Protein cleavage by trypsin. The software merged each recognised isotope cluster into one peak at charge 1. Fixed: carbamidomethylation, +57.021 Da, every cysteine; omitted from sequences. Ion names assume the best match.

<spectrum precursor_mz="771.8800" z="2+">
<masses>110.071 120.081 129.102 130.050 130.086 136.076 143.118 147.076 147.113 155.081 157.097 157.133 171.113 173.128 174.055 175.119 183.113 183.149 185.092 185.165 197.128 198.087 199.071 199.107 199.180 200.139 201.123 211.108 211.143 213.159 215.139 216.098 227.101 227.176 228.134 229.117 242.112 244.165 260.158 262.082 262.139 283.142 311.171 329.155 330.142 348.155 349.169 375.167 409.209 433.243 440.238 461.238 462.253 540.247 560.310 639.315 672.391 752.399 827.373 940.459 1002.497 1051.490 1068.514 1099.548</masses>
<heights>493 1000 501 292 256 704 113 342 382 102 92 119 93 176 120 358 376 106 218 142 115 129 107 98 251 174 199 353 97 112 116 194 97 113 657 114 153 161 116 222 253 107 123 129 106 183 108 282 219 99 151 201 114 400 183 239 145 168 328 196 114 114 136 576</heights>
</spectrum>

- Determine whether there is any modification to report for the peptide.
  Negative.

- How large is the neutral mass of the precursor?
  Evaluating 2 × (m/z − 1.00728) gives 1541.745 Da.

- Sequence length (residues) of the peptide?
  A total of 13 residues.

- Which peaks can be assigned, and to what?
  147.113 is y1 +K, 262.139 is y2 +D, 409.209 is y3 +F, 540.247 is y4 +M, 639.315 is y5 +V, 752.399 is y6 +L, 1002.497 is y8 +SY, 1099.548 is y9 +P, 228.134 is b2 +LN, 129.102 is y1-H2O, 130.086 is y1-NH3, 211.108 is b2-NH3, 311.171 is b3-H2O, 200.139 is a2, 330.142 is PSY-H2O internal, 348.155 is PSY internal, 461.238 is PSYL internal, 560.310 is PSYLV internal, 120.081 is imm(F), 136.076 is imm(Y)

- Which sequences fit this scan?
    LNTDPSYLVMFDK, 99%